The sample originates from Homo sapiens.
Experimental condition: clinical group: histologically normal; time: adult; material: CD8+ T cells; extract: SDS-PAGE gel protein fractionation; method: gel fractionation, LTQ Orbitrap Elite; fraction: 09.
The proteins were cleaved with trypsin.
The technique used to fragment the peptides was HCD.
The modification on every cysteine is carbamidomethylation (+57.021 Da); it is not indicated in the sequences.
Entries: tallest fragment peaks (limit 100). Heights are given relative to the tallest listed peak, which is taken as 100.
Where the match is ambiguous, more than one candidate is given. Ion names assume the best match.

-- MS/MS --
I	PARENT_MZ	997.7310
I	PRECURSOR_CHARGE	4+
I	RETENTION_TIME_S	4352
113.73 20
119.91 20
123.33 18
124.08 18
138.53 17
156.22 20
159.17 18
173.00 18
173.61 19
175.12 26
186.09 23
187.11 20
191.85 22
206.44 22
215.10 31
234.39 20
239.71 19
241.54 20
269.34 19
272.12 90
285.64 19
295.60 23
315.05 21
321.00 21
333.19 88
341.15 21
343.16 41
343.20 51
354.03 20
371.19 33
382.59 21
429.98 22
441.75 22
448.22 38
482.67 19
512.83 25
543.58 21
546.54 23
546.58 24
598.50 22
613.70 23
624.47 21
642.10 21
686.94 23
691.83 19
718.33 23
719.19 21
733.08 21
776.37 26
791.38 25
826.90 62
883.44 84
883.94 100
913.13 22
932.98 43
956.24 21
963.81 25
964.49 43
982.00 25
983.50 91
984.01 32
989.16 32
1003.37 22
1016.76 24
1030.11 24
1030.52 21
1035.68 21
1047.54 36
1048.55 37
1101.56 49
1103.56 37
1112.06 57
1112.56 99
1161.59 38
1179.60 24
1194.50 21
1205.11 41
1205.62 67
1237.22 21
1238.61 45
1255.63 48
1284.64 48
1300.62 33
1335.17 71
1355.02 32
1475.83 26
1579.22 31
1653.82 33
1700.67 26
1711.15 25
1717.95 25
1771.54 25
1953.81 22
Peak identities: [(175.12, "y1"), (333.19, "y3"), (448.22, "y4"), (964.49, "y8"), (1101.56, "y9"), (1238.61, "y10"), (791.38, "y13^2"), (826.90, "y14^2"), (883.44, "y15^2"), (932.98, "y16^2"), (983.50, "y17^2"), (1047.54, "y18^2"), (1112.06, "y19^2"), (1161.59, "y20^2"), (1205.11, "y21^2"), (1255.63, "y22^2"), (215.10, "b2"), (272.12, "b3"), (371.19, "b4"), (1103.56, "y19-NH3^2"), (187.11, "a2"), (343.20, "a4"), (343.16, "int. DGVA"), (883.94, "y15^2 isotope"), (1112.56, "y19^2 isotope"), (1205.62, "y21^2 isotope")]
Candidates, best first: {"VDGVADGFTGSGQQTGTSVEQTVIAQSQHHQQFLDASR with an M+1 precursor": "high, 90%"}
Formula: C167H260N52O62 | Monoisotopic mass: 3985.8791 Da | Intensity explained: 46% | Bond coverage: 19 of 37 | Source protein: Transcription factor RFX3 (RFX3, P48380) | Location: 291-328 | Measured neutral mass: 3986.895 Da (M+1 peak) | Order taken from the database: V1-D2, A5-G16, Q26-Q28, Q31-L34, A36-S37